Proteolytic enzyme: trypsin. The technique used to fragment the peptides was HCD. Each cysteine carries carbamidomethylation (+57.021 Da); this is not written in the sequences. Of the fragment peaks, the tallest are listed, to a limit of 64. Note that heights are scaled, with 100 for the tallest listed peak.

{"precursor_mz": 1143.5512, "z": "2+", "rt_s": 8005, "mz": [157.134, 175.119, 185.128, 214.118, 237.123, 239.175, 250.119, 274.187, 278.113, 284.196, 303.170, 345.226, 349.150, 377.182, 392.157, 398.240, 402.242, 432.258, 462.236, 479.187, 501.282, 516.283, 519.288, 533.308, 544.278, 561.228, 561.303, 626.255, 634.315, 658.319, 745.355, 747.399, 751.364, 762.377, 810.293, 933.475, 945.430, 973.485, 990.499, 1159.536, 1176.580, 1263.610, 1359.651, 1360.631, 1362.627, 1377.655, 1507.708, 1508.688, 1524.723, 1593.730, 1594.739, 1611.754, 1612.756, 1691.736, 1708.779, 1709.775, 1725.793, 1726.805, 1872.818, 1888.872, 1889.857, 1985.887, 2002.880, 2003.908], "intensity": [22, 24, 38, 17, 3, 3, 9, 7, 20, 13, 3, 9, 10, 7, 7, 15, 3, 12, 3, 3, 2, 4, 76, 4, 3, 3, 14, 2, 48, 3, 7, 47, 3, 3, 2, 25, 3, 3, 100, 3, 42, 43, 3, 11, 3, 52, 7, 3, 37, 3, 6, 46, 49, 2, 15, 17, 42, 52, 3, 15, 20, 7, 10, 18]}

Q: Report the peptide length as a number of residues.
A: The peptide has 20 residues.

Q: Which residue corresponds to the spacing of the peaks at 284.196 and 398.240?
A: A difference of 114.044 is observed; it matches asparagine (N), residue mass 114.043.

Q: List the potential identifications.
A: ALVNYNSFNSWGWLDSSAVR
Probability correct: 0.99

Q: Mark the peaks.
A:
ion	m/z
a2	157.134
y1	175.119
b2	185.128
int VN	214.118
int NY-CO	250.119
y2	274.187
int NY	278.113
b3	284.196
y3	345.226
int NSF	349.150
int VNY	377.182
int NYN	392.157
b4	398.240
y4	432.258
int NYNS	479.187
y5-H2O	501.282
y5	519.288
a5	533.308
b5-NH3	544.278
b5	561.303
y6	634.315
b6-NH3	658.319
b7-NH3	745.355
y7	747.399
b7	762.377
y8	933.475
y9	990.499
y10	1176.580
y11	1263.610
y12-H2O	1359.651
y12-NH3	1360.631
y12	1377.655
y13-NH3	1507.708
y13	1524.723
y14-H2O	1593.730
y14-NH3	1594.739
y14	1611.754
y14 iso1	1612.756
y15-NH3	1708.779
y15-NH3 iso1	1709.775
y15	1725.793
y15 iso1	1726.805
y16	1888.872
y17-NH3	1985.887

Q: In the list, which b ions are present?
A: b2, b3, b4, b5 and b7.

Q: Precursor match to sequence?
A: Against the calculated m/z of 1143.5505, the error is +0.6 ppm.